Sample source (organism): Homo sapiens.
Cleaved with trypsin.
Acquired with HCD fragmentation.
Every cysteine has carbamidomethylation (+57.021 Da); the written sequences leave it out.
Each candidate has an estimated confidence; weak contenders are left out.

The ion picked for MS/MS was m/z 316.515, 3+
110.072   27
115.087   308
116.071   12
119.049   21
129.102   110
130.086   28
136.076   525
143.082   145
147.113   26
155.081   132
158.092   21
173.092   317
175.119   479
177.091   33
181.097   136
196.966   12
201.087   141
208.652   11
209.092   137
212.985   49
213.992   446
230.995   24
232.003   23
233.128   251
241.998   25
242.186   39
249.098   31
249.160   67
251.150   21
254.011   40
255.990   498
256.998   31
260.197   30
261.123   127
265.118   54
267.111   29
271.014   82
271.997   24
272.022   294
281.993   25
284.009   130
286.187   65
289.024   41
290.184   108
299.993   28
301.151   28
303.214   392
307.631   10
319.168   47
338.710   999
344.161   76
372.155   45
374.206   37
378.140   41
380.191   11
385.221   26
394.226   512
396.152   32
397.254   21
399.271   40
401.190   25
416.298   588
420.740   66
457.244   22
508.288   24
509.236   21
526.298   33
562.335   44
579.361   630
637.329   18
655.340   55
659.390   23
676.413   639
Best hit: AAEPYLKR
How sure: 99%
Close rivals: nothing close
PTMs: none | Explained intensity: 66% | Measured neutral mass: 946.523 Da
Peak labels:
y5^2 338.710
y5 676.413
y4 579.361
y3 416.298
Imm-Y 136.076
y6-18^2 394.226
y1 175.119
y2 303.214
int AE-28 173.092
a2 115.087
int PY-28 233.128
b2 143.082
int AE 201.087
int PY 261.123
y4^2 290.184
y2-17 286.187
y4-17 562.335
y3-17 399.271
int LK 242.186
int PYL 374.206
y5-17 659.390
y1-17 158.092
y3^2 208.652